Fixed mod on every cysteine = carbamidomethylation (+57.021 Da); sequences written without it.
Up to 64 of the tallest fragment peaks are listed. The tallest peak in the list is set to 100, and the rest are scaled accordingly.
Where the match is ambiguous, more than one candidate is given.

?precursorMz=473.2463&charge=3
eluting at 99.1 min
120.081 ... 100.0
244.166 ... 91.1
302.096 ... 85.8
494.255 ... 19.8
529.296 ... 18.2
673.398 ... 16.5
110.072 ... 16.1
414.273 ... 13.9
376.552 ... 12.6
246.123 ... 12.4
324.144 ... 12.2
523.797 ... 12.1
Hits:
  HWGIFTFDGLPK - highly likely
Mods: none; Theoretical neutral mass: 1416.7190 Da; Share of listed intensity explained: 66%; Bonds covered: 5 of 11; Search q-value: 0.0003; From protein: Glucan endo-1,3-beta-glucosidase 6 (At5g58090, Q93Z08); Neutral mass: 1416.717 Da; Stretches of unproven order: H1-W2, G3-I4, F5-F7, G9-L10, P11-K12
Assignments: Imm-H (110.072), Imm-F (120.081), y2 (244.166), b2 (324.144), y4 (414.273), b4 (494.255), y5 (529.296)

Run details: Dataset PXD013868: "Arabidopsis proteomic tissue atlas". The specimen is from Arabidopsis thaliana. Sample details: strain: Columbia-0; genotype: wild type. The proteins underwent trypsin digestion. The fragmentation method was HCD, and the measurements were made on Q Exactive HF.